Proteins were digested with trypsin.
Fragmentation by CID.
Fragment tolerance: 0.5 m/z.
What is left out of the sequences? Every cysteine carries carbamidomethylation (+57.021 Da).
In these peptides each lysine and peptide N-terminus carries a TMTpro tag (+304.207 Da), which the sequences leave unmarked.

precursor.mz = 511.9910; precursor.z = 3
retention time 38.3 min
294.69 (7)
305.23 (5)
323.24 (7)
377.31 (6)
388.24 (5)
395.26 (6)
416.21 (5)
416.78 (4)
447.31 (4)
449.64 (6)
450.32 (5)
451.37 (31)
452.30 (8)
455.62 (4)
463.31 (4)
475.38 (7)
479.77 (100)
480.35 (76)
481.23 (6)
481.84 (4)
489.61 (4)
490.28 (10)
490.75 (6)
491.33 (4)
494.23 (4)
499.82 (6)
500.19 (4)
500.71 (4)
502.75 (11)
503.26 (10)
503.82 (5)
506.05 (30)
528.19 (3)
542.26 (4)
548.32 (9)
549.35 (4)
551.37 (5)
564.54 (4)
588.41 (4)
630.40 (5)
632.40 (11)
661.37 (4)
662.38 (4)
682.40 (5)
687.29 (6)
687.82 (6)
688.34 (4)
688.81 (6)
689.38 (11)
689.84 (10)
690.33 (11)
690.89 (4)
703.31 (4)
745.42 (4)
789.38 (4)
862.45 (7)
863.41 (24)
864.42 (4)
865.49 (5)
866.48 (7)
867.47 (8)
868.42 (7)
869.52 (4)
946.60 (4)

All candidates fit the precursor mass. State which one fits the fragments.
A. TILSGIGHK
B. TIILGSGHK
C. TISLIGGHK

B, peptide TIILGSGHK. The b and y ion matches total 8 for A, 11 for B and 7 for C.

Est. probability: 99%
What each peak is: 451.37 y1 | 588.41 y2 | 789.38 y5 | 632.40 b3 | 745.42 b4 | 946.60 b7 | 506.05 precursor-H2O^3+ | 452.30 y1 iso1